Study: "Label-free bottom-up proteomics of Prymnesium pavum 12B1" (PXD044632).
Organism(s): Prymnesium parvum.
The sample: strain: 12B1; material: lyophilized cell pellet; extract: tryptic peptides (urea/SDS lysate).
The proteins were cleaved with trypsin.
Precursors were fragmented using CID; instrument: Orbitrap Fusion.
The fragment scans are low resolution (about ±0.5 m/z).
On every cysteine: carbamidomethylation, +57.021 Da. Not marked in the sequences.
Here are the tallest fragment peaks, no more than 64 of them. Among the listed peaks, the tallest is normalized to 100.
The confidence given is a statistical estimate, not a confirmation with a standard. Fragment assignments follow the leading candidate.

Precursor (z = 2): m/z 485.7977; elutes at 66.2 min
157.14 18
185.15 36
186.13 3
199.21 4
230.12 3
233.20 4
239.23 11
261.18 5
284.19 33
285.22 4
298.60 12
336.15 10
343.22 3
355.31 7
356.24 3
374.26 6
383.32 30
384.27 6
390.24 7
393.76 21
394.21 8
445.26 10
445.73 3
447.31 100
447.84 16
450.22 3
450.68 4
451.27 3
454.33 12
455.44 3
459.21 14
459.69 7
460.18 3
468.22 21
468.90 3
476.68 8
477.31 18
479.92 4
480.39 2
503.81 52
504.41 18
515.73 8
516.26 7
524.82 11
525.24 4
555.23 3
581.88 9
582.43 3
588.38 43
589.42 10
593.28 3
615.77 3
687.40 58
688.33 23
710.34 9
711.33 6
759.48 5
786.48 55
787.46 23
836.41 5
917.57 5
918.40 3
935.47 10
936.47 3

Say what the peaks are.
- 374.26: y3+
- 588.38: y5+
- 687.40: y6+
- 786.48: y7+
- 393.76: y7++
- 185.15: b2+
- 284.19: b3+
- 383.32: b4+
- 157.14: a2+
- 355.31: a4+
- 454.33: a5+
- 384.27: b4+ isotope
- 589.42: y5+ isotope
- 688.33: y6+ isotope
- 787.46: y7+ isotope

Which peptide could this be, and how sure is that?
ALVVVDNLK
Probability: 99%

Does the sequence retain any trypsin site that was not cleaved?
It has none.

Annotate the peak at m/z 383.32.
At m/z 383.32: b4+, corresponding to the first 4 residues (ALVV), charge 1+.